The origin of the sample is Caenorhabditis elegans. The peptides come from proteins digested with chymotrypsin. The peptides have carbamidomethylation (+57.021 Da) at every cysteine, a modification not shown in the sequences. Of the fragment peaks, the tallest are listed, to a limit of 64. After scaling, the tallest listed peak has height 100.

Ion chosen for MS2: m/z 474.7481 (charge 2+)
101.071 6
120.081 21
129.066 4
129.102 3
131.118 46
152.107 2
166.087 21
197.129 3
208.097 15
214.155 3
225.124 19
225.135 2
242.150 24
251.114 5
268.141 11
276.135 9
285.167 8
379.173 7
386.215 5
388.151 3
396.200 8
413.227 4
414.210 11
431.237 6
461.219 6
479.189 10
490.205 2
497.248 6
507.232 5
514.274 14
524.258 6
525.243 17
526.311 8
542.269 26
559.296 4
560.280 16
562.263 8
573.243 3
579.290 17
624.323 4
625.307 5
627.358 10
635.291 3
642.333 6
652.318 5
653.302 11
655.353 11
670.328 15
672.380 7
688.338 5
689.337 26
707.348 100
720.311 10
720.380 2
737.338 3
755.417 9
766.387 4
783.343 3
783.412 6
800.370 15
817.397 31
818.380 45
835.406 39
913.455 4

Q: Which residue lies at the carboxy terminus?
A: The residue is phenylalanine (F).

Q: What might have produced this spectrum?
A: LQQREQF
P(correct): 99%

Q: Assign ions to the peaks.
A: 101.071 [imm(Q)], 120.081 [imm(F)], 166.087 [y1], 214.155 [a2], 225.124 [b2-NH3], 242.150 [b2], 276.135 [y2-H2O], 285.167 [QR internal], 396.200 [QRE-H2O internal], 413.227 [QQR internal], 414.210 [QRE internal], 526.311 [b4], 542.269 [QQRE internal], 562.263 [y4-NH3], 579.290 [y4], 627.358 [a5], 655.353 [b5], 689.337 [y5-H2O], 707.348 [y5], 755.417 [a6], 766.387 [b6-NH3], 783.412 [b6], 817.397 [y6-H2O], 818.380 [y6-NH3], 835.406 [y6]